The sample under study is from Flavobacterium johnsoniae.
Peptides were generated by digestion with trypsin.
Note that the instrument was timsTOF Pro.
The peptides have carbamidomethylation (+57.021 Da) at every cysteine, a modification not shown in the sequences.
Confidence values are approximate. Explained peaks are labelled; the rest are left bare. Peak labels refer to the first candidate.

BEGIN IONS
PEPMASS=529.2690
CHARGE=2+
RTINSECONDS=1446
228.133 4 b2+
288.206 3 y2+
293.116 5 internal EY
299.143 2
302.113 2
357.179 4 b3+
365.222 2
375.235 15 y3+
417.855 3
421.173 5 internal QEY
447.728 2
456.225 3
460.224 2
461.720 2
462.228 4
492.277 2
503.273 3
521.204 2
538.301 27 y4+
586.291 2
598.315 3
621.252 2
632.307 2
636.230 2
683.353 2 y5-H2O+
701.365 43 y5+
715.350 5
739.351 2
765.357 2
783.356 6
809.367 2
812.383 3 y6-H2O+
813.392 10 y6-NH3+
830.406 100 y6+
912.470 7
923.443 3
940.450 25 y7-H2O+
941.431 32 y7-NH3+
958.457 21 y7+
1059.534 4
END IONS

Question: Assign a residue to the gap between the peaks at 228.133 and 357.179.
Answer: The difference is 129.046, which corresponds to glutamate (E), residue mass 129.043.

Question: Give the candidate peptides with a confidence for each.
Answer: VQEYYSLR
Est. probability: 99%
Lower-ranked matches: none

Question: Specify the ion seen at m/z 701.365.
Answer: At m/z 701.365 the ion is y5+, which denotes the last 5 residues (YYSLR), charge 1+.